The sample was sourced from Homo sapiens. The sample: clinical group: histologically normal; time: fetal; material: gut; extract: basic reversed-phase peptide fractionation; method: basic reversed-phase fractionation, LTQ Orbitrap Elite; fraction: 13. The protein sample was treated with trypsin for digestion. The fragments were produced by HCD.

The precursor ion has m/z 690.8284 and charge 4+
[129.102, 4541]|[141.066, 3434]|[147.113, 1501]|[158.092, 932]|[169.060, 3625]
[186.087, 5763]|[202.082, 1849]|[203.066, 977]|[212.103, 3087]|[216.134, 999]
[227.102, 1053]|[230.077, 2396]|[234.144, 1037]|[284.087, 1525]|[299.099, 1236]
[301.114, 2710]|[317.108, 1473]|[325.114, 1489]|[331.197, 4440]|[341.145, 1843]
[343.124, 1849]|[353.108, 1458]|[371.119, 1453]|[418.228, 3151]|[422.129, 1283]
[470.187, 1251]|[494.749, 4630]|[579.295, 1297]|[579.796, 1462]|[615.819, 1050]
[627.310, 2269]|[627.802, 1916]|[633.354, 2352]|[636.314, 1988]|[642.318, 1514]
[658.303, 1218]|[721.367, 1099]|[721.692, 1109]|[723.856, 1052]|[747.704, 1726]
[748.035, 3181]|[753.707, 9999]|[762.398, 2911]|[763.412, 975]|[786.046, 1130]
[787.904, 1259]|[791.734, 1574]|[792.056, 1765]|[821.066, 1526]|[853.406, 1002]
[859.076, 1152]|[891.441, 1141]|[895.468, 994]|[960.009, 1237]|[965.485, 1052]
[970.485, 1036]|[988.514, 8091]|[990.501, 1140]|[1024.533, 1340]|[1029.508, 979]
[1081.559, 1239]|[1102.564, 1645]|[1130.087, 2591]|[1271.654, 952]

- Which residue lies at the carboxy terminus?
  It is lysine (K).

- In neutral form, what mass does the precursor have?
  M = (m/z − 1.00728) × 4 = 2759.284 Da.

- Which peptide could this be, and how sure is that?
  ANDSNPNEESKKTDKNPEESKSPSK
Assignment confidence: almost certain

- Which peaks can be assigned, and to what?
  753.707 y20+++, 186.087 b2, 494.749 y9++, 129.102 y1-H2O, 331.197 y3, 169.060 b2-NH3, 418.228 y4, 212.103 internal NP, 762.398 y7, 301.114 b3, 230.077 internal ND, 633.354 y6, 202.082 internal SN, 341.145 internal PNE, 284.087 b3-NH3, 147.113 y1, 317.108 internal NDS, 371.119 b4-NH3, 787.904 y14++, 470.187 internal PNEE, 299.099 internal NDS-H2O, 658.303 internal PEESKS, 859.076 y23+++, 891.441 y8, 227.102 internal PE, 723.856 y13++, 615.819 y11++, 234.144 y2, 970.485 y9-H2O, 216.134 y2-H2O, 895.468 y16++, 203.066 internal DS, 158.092 a2

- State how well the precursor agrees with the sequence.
  The computed m/z is 690.8284; the error is therefore 0.0 ppm.

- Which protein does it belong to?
  Lymphatic vessel endothelial hyaluronic acid receptor 1 (LYVE1, Q9Y5Y7), residues 288 to 312.

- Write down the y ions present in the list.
  y1, y2, y3, y4, y6, y7, y8, y9, y11, y13, y14, y16, y20 and y23.

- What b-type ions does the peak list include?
  b2 and b3.